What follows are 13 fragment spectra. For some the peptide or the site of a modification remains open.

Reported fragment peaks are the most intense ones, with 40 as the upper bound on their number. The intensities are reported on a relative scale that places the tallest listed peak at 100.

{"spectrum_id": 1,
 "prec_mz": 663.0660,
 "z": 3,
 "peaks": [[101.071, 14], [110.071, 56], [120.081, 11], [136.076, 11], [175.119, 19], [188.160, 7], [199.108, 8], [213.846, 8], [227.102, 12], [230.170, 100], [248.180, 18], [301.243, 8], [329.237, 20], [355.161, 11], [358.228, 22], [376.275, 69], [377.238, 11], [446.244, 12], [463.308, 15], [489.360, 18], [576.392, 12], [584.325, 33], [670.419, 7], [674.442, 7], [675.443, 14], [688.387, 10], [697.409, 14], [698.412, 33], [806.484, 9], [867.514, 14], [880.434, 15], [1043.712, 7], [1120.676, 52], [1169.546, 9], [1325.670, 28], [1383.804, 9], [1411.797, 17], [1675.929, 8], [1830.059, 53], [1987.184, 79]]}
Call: (+229.16)-FIK(+229.16)GTDYQLSK(+229.16) (confident, 99%)
Protein match: Tyrosine--tRNA ligase, cytoplasmic (YARS1, P54577)
Species: Homo sapiens
Matched peaks:
tag ion	230.170
precursor	1987.184
y1	376.275
b6	1120.676
b8	1411.797
y2	463.308
imm. Q	101.071
y5	867.514
y3	576.392
imm. F	120.081
imm. Y	136.076
b1	377.238
a8	1383.804

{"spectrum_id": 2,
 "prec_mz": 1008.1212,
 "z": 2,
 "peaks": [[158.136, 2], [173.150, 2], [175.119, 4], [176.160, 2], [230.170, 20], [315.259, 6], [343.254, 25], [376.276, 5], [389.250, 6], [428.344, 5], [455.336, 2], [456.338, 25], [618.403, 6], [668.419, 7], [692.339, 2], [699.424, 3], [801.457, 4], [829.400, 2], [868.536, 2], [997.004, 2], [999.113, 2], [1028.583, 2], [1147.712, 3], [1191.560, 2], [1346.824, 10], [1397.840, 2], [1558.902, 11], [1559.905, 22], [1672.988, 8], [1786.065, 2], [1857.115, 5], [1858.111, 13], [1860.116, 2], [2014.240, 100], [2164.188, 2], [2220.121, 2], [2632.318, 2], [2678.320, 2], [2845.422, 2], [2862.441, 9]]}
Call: (+229.16)-LIPDSIGK(+229.16)DIEK(+229.16) (confident, 99%)
Protein match: Small ribosomal subunit protein eS1 (RPS3A, P61247)
Species: Homo sapiens
Matched peaks:
b1	343.254
b2	456.338
y10	1559.905
tag ion	230.170
y11	1672.988
b4	668.419
a1	315.259
y3	618.403
y1	376.276
a2	428.344
b9++	699.424
y6	1147.712
precursor-H2O++	999.113
b9	1397.840
b6	868.536

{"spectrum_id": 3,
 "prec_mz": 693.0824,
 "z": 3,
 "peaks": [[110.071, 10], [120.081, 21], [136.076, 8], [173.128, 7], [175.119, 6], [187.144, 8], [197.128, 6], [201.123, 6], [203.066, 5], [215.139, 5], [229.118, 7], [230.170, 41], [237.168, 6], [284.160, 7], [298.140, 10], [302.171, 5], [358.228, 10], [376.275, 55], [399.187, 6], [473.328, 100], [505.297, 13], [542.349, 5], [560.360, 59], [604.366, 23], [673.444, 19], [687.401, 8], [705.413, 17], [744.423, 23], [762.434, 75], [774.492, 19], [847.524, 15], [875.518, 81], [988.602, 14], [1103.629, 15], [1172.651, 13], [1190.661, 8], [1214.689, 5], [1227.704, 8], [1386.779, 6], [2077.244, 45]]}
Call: (+229.16)-QFVTGIIDSLTISPK(+229.16) (confident, 99%)
Protein match: Matrilin-2 (MATN2, O00339)
Species: Homo sapiens
Matched peaks:
y2	473.328
b6	875.518
b5	762.434
y3	560.360
y1	376.275
tag ion	230.170
b3	604.366
b5-H2O	744.423
imm. F	120.081
y4	673.444
y5	774.492
b4	705.413
a6	847.524
b8	1103.629
b7	988.602
b9-H2O	1172.651
b2	505.297
b1	358.228
b9	1190.661
int LT-CO	187.144
precursor-NH3+++	687.401
int SLT-H2O	284.160
int ID	229.118
int VT-CO	173.128
b11-H2O	1386.779
int LT-H2O	197.128
y2++	237.168
int VT	201.123
int LT	215.139
int DS	203.066
int SLT	302.171
y3-H2O	542.349

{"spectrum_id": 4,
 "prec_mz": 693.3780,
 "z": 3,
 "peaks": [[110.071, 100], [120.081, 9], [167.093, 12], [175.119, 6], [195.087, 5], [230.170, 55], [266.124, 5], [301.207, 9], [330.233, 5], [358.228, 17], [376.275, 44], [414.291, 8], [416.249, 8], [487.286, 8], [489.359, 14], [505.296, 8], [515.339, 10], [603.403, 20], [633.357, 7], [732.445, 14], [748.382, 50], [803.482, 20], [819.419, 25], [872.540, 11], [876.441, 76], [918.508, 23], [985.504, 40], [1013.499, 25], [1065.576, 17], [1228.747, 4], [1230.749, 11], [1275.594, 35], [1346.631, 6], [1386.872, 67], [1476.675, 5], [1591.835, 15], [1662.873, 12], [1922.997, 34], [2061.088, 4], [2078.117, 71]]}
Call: (+229.16)-WAPNENK(+229.16)FAVGSGSR (tentative, 60%)
Matched peaks:
precursor	2078.117
tag ion	230.170
y13	1591.835
y14	1662.873
imm. F	120.081
b2	487.286
b1	416.249
y1	175.119

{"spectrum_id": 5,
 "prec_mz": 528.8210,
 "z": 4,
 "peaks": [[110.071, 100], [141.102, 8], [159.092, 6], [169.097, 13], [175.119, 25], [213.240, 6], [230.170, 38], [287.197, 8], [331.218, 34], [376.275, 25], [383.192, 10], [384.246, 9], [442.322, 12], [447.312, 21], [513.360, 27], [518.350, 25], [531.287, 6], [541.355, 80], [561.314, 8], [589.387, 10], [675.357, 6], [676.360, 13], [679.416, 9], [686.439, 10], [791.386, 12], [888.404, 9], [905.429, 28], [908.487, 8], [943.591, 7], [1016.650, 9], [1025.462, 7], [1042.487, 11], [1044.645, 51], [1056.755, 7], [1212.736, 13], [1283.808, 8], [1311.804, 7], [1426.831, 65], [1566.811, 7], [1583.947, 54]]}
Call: (+229.16)-SSPSVK(+229.16)PAVDPAAAK(+229.16) (confident, 99%)
Protein match: Anamorsin (CIAPIN1, Q6FI81)
Species: Homo sapiens
Matched peaks:
b10	1426.831
b6	1044.645
tag ion	230.170
y1	376.275
y3	518.350
y2	447.312
b8	1212.736
y4	589.387
int PAVD	383.192
y5	686.439
a6	1016.650
a9	1283.808
b9	1311.804

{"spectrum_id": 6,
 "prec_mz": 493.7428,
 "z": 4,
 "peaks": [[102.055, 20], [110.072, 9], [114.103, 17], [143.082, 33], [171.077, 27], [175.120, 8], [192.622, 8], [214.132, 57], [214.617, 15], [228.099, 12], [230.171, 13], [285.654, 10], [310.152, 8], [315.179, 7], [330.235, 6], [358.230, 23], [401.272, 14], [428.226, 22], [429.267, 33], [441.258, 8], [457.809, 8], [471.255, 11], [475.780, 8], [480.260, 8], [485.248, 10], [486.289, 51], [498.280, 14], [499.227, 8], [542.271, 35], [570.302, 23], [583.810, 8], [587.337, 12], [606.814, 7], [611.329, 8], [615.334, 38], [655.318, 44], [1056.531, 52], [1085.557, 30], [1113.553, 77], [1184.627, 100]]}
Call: (+229.16)-QQQDTC(+57.02)NSGIADIHR (fairly confident, 90%)
Protein match: Protein TASOR (TASOR, Q9UK61)
Species: Homo sapiens
Matched peaks:
b2	486.289
b1	358.230
tag ion	230.171
imm. H	110.072
y1	175.120
y5	611.329
a1	330.235

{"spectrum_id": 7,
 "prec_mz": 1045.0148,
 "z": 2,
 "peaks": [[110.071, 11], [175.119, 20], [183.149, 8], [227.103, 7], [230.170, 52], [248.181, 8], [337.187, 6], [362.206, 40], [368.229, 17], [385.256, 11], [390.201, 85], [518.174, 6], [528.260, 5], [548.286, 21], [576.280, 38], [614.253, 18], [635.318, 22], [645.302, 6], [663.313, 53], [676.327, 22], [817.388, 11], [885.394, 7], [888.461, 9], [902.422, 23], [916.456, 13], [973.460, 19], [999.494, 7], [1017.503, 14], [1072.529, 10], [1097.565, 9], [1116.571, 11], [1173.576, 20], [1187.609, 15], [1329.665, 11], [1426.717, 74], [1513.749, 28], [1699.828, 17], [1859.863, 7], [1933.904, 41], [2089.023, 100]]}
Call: (+229.16)-C(+57.02)WSPGVTVAPEMC(+57.02)PIR (confident, 99%)
Protein match: Fibrillin-1 (FBN1, P35555)
Species: Homo sapiens
Matched peaks:
precursor	2089.023
b1	390.201
y13	1426.717
b3	663.313
tag ion	230.170
a1	362.206
b2	576.280
y14	1513.749
y7	902.422
a3	635.318
y5	676.327
a2	548.286
y1	175.119
y10	1173.576
y8	973.460
y3-NH3	368.229
y15	1699.828
b9	1187.609
b7	1017.503
b6	916.456
y3	385.256
b8	1116.571
y12	1329.665
b5	817.388
y9	1072.529
a6	888.461
y7-NH3	885.394
b7-H2O	999.494
int PE	227.103
int PEMC(+57.02)	518.174
b3-H2O	645.302
y4-NH3	528.260

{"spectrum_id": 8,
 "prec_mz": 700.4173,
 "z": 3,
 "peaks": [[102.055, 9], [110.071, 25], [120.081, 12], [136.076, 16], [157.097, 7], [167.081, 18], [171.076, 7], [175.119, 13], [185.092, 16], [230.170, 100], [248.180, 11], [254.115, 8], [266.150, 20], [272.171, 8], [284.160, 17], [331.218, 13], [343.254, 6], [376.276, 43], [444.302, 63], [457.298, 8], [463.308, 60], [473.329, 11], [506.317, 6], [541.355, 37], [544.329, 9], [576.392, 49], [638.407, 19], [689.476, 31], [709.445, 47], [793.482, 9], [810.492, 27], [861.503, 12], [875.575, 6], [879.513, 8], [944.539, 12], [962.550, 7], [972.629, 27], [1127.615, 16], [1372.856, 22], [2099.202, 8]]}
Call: (+229.16)-TLPPATSTEPSVILSK(+229.16) (confident, 99%)
Protein match: Protein LYRIC (MTDH, Q86UE4)
Species: Homo sapiens
Matched peaks:
tag ion	230.170
b2	444.302
y2	463.308
y3	576.392
b5	709.445
y1	376.276
b3	541.355
y4	689.476
b6	810.492
y7	972.629
int PPA	266.150
b4	638.407
int PS-H2O	167.081
int PSV	284.160
int PS	185.092
b9	1127.615
b1	331.218
imm. E	102.055
b7-H2O	879.513
int PS-CO	157.097
y6	875.575

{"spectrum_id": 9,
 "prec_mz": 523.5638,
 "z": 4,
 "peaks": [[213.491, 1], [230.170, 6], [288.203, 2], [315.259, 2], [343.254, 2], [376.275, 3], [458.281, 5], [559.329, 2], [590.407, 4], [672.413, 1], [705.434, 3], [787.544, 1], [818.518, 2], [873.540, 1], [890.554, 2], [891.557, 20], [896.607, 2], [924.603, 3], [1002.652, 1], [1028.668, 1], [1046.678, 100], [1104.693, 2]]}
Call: (+229.16)-TVK(+229.16)HPTLLQDPDLR (tentative, 60%)
Matched peaks:
tag ion	230.170
b4	924.603
y2	288.203
b6-H2O	1104.693
a4	896.607
b3	787.544

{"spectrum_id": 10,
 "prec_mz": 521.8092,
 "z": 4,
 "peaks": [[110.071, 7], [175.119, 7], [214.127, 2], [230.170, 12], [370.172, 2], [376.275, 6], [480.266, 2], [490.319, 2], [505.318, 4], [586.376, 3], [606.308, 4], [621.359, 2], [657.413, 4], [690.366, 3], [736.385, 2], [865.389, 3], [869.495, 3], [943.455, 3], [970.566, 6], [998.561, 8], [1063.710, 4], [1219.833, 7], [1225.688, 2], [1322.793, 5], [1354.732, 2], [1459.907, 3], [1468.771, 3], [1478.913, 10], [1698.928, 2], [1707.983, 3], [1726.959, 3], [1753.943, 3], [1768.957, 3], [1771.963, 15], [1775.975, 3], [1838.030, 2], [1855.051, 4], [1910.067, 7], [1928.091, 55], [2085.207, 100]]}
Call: (+229.16)-FNDGSDEK(+229.16)K(+229.16)K(+229.16) (fairly confident, 90%)
Protein match: ATP synthase F(1) complex subunit alpha, mitochondrial (ATP5F1A, P25705)
Species: Homo sapiens
Matched peaks:
tag ion	230.170
y7	1478.913
y4	1219.833
y1	376.275
b3	606.308
y9	1707.983
b6	865.389

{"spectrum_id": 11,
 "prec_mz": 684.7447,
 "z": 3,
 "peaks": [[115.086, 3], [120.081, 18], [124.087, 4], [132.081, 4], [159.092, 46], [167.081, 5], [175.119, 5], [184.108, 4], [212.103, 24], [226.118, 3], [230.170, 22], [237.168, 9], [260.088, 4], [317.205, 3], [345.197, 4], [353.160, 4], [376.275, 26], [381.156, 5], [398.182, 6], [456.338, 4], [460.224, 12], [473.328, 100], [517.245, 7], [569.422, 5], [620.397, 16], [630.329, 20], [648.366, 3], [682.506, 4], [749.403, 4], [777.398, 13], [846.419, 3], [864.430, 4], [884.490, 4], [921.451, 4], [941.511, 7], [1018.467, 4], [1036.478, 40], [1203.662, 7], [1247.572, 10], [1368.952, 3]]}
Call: (+229.16)-LIILANGGPQALVQIM(+15.99)R (fairly confident, 90%)
Protein match: Junction plakoglobin (JUP, P14923)
Species: Homo sapiens
Matched peaks:
tag ion	230.170
y1	175.119
b3	569.422
b2	456.338
b4	682.506

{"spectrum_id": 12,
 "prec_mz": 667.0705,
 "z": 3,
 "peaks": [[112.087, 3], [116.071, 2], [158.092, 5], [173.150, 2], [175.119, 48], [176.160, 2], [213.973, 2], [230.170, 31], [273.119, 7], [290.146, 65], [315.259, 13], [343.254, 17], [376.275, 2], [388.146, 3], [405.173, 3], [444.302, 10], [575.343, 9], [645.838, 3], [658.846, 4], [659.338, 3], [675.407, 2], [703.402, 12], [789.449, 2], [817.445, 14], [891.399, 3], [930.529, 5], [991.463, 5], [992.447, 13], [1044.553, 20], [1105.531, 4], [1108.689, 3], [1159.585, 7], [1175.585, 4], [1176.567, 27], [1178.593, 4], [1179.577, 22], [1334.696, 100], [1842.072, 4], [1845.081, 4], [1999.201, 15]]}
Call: (+229.16)-IVHK(+229.16)GDEC(+57.02)ILK(+229.16) (fairly confident, 90%)
Protein match: Desmoplakin (DSP, P15924)
Species: Homo sapiens
Matched peaks:
tag ion	230.170
b1	343.254
precursor	1999.201
a1	315.259
b6	1108.689
y1	376.275

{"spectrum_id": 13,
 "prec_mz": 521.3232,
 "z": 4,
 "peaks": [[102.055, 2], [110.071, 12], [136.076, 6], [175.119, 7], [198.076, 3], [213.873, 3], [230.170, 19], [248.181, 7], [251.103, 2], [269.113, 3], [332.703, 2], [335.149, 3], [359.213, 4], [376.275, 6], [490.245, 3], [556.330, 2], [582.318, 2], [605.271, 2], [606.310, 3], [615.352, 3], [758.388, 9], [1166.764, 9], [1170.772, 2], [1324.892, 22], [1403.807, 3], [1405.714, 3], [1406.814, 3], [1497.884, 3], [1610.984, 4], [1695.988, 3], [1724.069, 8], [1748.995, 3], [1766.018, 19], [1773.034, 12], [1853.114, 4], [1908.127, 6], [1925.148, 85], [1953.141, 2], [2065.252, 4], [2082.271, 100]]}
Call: (+229.16)-ELGNDAYK(+229.16)K(+229.16)K(+229.16) (fairly confident, 90%)
Protein match: Stress-induced-phosphoprotein 1 (STIP1, P31948)
Species: Homo sapiens
Matched peaks:
precursor	2082.271
y5	1324.892
tag ion	230.170
b5	758.388
y9	1724.069
imm. Y	136.076
y1	376.275
b1	359.213
y8	1610.984
imm. E	102.055

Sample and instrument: Sample species: Homo sapiens. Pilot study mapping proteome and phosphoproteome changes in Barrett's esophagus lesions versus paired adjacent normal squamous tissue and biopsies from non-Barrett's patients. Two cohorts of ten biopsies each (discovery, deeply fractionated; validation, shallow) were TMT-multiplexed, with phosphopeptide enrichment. The protein sample was treated with trypsin for digestion. Analysis was carried out on Q Exactive HF-X. Note that fragments of known charge are reported as if singly charged.